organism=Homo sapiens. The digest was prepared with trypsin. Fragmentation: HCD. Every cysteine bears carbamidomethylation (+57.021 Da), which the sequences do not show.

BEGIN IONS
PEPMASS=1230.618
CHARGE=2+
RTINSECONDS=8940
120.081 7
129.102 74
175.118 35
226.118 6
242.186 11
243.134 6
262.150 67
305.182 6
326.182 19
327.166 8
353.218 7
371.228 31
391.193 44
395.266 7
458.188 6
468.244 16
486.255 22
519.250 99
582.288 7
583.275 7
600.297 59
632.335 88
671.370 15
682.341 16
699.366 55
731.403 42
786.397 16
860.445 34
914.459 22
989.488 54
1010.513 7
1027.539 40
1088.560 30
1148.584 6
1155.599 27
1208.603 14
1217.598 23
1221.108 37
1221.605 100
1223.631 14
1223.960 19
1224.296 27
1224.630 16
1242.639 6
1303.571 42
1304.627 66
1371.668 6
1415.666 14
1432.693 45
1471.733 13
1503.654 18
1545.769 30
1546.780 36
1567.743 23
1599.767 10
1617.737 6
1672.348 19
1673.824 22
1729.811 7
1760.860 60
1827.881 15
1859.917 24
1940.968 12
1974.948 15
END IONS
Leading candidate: KLENDVSQLQSEVEEVIQESR picked at isotope +1 - highly likely
Chemical formula: C102H171N29O41; Share of listed intensity explained: 78%; Precursor neutral mass: 2459.221 Da (M+1 peak); Order taken from the database: K1-L2
Identified fragments:
m/z 175.118: y1
m/z 242.186: b2
m/z 243.134: int(LE)
m/z 262.150: y2
m/z 353.218: b3-H2O
m/z 371.228: b3
m/z 391.193: y3
m/z 458.188: int(ENDV)
m/z 468.244: b4-NH3
m/z 519.250: y4
m/z 582.288: b5-H2O
m/z 583.275: b5-NH3
m/z 600.297: b5
m/z 632.335: y5
m/z 671.370: a6
m/z 682.341: b6-NH3
m/z 699.366: b6
m/z 731.403: y6
m/z 786.397: b7
m/z 860.445: y7
m/z 914.459: b8
m/z 989.488: y8
m/z 1010.513: b9-NH3
m/z 1027.539: b9
m/z 1088.560: y9
m/z 1155.599: b10
m/z 1217.598: y10
m/z 1221.108: precursor-H2O++
m/z 1221.605: precursor-NH3++
m/z 1242.639: b11
m/z 1304.627: y11
m/z 1371.668: b12
m/z 1415.666: y12-NH3
m/z 1432.693: y12
m/z 1545.769: y13
m/z 1546.780: y13 isotope
m/z 1673.824: y14
m/z 1760.860: y15
m/z 1827.881: b16
m/z 1859.917: y16
m/z 1940.968: b17
m/z 1974.948: y17